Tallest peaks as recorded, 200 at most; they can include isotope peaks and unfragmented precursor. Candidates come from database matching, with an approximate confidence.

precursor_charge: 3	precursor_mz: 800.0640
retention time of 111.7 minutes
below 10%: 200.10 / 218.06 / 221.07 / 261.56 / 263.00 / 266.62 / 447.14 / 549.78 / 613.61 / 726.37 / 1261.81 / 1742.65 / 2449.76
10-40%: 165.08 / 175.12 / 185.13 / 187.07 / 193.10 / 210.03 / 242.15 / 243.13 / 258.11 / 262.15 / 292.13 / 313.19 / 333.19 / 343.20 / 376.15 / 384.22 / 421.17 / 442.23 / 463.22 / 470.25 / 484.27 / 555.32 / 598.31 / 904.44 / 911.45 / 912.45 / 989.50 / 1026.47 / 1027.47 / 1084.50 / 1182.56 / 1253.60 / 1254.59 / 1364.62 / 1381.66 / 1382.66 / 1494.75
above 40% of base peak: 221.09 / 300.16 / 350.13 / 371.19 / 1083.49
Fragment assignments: y1 at 175.12, int. LA at 185.13, int. GE at 187.07, a2 at 193.10, int. QA at 200.10, b2 at 221.09, int. IQ at 242.15, int. EL at 243.13, int. ADA at 258.11, y2 at 262.15, int. GEL at 300.16, int. AIQ at 313.19, y3 at 333.19, b3 at 350.13, int. GELA at 371.19, int. AIQA at 384.22, b4 at 463.22, y4 at 470.25, y5 at 598.31, y6 at 726.37, b9 at 904.44, y8 at 911.45, y8+i at 912.45, y9 at 1026.47, y9+i at 1027.47, y10 at 1083.49, y10+i at 1084.50, y11 at 1182.56, y12 at 1253.60, y13-NH3 at 1364.62, y13 at 1381.66, y13+i at 1382.66, y14 at 1494.75
Suggested sequence: YGELADALAIQAVGDGQQQHASR, probability 99%
Modifications: none
Calculated monoisotopic mass: 2397.1673 Da
Mass error: +1.2 ppm
Share of listed intensity explained: 79%
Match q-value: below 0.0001
Protein: Uncharacterized protein (LtaPh_1504100, A0A640KC04)
Species: Leishmania tarentolae
Stretches of unproven order: Y1-G2, A5-A9, G16-Q17

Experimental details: Species listed for the study: Leishmania tarentolae and Trypanosoma cruzi cruzi. The digestion used trypsin. Instrument | Q Exactive.